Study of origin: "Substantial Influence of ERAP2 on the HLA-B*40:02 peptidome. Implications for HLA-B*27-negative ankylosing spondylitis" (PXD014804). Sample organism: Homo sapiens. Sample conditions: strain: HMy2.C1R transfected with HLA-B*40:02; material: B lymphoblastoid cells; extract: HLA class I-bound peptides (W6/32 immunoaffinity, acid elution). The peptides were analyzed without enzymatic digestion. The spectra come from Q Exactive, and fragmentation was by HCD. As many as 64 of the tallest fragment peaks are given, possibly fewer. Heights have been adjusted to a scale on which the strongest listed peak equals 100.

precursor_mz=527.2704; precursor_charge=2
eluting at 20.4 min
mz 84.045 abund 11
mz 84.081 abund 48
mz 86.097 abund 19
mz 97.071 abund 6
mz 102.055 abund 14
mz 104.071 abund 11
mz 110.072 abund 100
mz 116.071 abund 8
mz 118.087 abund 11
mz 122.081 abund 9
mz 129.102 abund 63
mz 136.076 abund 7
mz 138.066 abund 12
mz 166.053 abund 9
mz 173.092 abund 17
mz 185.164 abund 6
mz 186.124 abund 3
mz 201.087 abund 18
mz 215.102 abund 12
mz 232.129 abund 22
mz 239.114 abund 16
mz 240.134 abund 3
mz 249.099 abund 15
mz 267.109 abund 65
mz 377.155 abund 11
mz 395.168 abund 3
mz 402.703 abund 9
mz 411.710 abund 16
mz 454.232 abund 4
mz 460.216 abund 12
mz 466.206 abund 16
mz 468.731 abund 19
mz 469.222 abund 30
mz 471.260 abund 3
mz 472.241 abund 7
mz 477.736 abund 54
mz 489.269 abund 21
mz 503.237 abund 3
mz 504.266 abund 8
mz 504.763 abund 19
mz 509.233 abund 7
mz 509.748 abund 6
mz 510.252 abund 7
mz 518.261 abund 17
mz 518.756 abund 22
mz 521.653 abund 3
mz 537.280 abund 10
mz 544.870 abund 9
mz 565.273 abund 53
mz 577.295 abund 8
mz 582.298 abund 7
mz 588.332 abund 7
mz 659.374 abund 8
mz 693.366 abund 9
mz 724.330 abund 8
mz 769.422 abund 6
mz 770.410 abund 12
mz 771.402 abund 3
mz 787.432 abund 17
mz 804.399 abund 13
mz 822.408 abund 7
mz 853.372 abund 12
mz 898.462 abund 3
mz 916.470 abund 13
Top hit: HEQAVKENV
Certainty: confident
Modifications: none
Molecular formula: C44H72N14O16
Theoretical neutral mass: 1052.5251 Da
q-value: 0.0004
From protein: Ninein (NIN, Q8N4C6)
Taxon: Homo sapiens
Neutral mass: 1052.526 Da
Residues the ladder does not order: none
Labelled peaks:
m/z 118.09: y1
m/z 232.13: y2
m/z 489.27: y4
m/z 588.33: y5
m/z 659.37: y6
m/z 787.43: y7
m/z 916.47: y8
m/z 267.11: b2
m/z 395.17: b3
m/z 466.21: b4
m/z 565.27: b5
m/z 693.37: b6
m/z 822.41: b7
m/z 411.71: b7(2+)
m/z 468.73: b8(2+)
m/z 215.10: y2-NH3
m/z 471.26: y4-H2O
m/z 472.24: y4-NH3
m/z 769.42: y7-H2O
m/z 770.41: y7-NH3
m/z 898.46: y8-H2O
m/z 249.10: b2-H2O
m/z 377.16: b3-H2O
m/z 804.40: b7-H2O
m/z 402.70: b7-H2O(2+)
m/z 460.22: b8-NH3(2+)
m/z 239.11: a2
m/z 537.28: a5
m/z 518.26: p-H2O(2+)
m/z 518.76: p-NH3(2+)
m/z 84.05: imm(E-H2O)
m/z 84.08: imm(K-NH3)
m/z 102.06: imm(E)
m/z 110.07: imm(H)